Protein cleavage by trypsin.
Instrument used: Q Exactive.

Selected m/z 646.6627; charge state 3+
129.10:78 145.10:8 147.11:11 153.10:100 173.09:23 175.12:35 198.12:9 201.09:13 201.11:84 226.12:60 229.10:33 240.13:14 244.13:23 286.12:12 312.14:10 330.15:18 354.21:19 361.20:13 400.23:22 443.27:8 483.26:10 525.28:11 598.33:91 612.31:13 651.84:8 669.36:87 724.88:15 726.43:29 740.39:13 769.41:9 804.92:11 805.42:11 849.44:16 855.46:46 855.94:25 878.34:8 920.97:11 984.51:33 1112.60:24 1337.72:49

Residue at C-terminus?
Residue: arginine (R).

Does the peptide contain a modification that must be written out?
No, there is none to report.

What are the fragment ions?
y1 +R at 175.12, y3 +PQ at 400.23, y5 +PT at 598.33, y6 +K at 726.43, y8 +EE at 984.51, y9 +K at 1112.60, y11 +PQ at 1337.72, y11 2+ at 669.36, y13 2+ +AE at 769.41, y14 2+ +A at 804.92, y16 2+ +MT at 920.97, b2 +PM at 229.10, b3 +T at 330.15, y12-H2O 2+ at 724.88, b3-H2O at 312.14, a2 at 201.11, int. TA-CO at 145.10, int. TA at 173.09, int. PQ-CO at 198.12, int. AE at 201.09, int. PQ at 226.12, int. TAA at 244.13, int. PQK at 354.21, int. EPQK at 483.26, int. PQKEEK at 740.39, y14 2+ M+1 at 805.42

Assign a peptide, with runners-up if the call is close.
PMTAAEPQKEEKPTPQR, probability 0.99

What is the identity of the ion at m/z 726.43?
The ion y6 accounts for m/z 726.43: the last 6 residues (KPTPQR), charge 1+.

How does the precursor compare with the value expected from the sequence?
The error is -0.7 ppm, given a calculated m/z of 646.6632.